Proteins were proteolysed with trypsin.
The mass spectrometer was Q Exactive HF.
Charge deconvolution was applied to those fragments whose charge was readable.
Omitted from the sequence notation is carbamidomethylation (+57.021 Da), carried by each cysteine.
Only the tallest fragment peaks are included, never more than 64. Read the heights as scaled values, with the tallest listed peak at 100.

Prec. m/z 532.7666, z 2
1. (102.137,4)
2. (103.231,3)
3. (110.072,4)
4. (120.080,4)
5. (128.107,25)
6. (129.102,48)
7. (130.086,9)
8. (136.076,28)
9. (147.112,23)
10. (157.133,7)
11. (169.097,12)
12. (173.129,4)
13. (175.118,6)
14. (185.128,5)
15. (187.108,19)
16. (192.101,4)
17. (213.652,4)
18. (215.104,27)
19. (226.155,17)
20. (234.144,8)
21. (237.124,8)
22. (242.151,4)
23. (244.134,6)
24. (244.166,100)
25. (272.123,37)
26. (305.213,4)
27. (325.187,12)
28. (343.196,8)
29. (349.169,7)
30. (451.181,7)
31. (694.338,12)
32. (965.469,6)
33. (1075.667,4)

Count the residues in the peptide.
The peptide is 10 residues long.

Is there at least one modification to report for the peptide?
None.

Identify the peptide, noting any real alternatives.
VDGVYTADPK [firm, 99%]

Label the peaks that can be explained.
244.166 → y2
129.102 → y1-H2O
272.123 → b3
136.076 → imm Y
215.104 → b2
147.112 → y1
187.108 → a2
226.155 → y2-H2O
694.338 → y6
130.086 → y1-NH3
451.181 → internal YTAD
965.469 → y9

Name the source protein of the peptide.
Uridylate kinase (pyrH, Q0KA18), residues 162 to 171.